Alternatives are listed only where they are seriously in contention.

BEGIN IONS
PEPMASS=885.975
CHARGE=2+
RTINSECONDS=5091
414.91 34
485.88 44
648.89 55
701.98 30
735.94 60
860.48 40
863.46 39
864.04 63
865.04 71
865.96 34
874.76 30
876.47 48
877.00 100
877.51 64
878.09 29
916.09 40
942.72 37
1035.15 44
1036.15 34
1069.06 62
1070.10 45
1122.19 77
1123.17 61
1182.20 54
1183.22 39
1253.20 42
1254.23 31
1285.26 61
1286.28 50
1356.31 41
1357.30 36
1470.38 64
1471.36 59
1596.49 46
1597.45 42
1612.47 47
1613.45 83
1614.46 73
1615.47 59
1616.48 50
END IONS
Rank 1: [TMT6plex]-ANAYSFWLATIER
Est. probability: 99%
Monoisotopic mass: 1769.9304 Da; Matched intensity: 63%; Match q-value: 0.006; Taxon: Homo sapiens; Specificity: one end was not made by the enzyme; Residues the ladder does not order: F6-W7, T10-E12
Peak assignments:
701.98	y6
1035.15	y8
1122.19	y9
1285.26	y10
1356.31	y11
1470.38	y12
414.91	b2
485.88	b3
648.89	b4
735.94	b5
1069.06	b7
1182.20	b8
1253.20	b9
1596.49	b12
865.04	b6-18
876.47	p-18^2+
865.96	b6-18 isotope
1036.15	y8 isotope
1070.10	b7 isotope
1123.17	y9 isotope
1183.22	b8 isotope
1254.23	b9 isotope
1286.28	y10 isotope
1357.30	y11 isotope
1471.36	y12 isotope
1597.45	b12 isotope

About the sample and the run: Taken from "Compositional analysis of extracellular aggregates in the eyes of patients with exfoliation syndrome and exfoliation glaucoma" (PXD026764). Species of origin: Homo sapiens. Experimental condition: material: lens capsule; fraction: 35% acetonitrile elution step. Digested with trypsin. Precursors were fragmented using CID; instrument: Orbitrap Fusion. Expect fragment mass errors of up to 0.5 m/z.